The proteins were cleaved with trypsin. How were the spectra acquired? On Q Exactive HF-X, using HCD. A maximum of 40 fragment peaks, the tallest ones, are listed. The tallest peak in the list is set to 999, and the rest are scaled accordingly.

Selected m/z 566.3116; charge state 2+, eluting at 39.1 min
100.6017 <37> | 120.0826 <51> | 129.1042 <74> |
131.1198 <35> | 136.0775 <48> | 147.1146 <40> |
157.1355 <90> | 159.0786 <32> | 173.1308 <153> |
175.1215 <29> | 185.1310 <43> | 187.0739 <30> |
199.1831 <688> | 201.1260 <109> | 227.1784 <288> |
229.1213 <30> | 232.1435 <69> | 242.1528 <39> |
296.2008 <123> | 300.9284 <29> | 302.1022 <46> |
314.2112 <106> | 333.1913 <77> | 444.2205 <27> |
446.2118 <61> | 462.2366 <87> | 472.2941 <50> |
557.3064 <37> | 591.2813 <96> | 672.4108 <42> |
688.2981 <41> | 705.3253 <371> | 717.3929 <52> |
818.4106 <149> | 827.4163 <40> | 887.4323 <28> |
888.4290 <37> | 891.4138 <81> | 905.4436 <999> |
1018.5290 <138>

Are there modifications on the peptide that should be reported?
No, there is none to report.

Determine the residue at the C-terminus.
Arginine, i.e. R.

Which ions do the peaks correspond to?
{"175.1215": "y1", "232.1435": "y2", "333.1913": "y3", "462.2366": "y4", "591.2813": "y5", "705.3253": "y6", "818.4106": "y7", "905.4436": "y8", "1018.5290": "y9", "227.1784": "b2", "314.2112": "b3", "688.2981": "y6-NH3", "887.4323": "y8-H2O", "296.2008": "b3-H2O", "199.1831": "a2", "557.3064": "prec-H2O++", "159.0786": "int(TG)", "173.1308": "int(LS-CO)", "201.1260": "int(LS)"}

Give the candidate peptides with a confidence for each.
ILSINEETGR (99%)

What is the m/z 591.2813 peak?
The identity of the m/z 591.2813 peak is y5: the last 5 residues (EETGR), charge 1+.

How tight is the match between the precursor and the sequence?
Calculated m/z 566.3039 implies an error of +13.7 ppm.